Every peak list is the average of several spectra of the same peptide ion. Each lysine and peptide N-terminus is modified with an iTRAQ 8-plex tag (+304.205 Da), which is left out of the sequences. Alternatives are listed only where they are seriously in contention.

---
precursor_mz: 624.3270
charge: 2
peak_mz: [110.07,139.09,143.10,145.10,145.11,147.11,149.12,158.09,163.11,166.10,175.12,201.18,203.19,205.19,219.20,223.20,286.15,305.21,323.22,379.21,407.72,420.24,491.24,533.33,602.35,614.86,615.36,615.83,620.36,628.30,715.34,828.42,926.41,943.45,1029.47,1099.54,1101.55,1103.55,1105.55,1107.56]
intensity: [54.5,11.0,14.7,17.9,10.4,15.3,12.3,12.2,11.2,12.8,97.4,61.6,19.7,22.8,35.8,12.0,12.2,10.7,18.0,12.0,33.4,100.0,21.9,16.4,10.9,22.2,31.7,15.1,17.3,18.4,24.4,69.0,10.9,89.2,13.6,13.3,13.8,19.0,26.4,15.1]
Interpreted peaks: 110.07 Imm-H, 158.09 y1-NH3, 175.12 y1, 286.15 y2-NH3, 305.21 tag ion, 379.21 b4^2+, 407.72 b5^2+, 420.24 b1, 491.24 y4, 533.33 b2, 602.35 b3-H2O, 620.36 b3, 628.30 y5, 715.34 y6, 828.42 y7
Candidate sequences:
1. DLSHGMQR (99%)
PTMs: only the fixed ones
Chemical formula: C44[13C]7H86N17[15N]O16S
Calculated mass: 1246.6395 Da
Explained intensity: 48%
From protein: Peptide methionine sulfoxide reductase MsrB (msrB, P0A746)
Position in protein: 83-90

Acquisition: Sample: Escherichia coli. How were the ions fragmented? By HCD.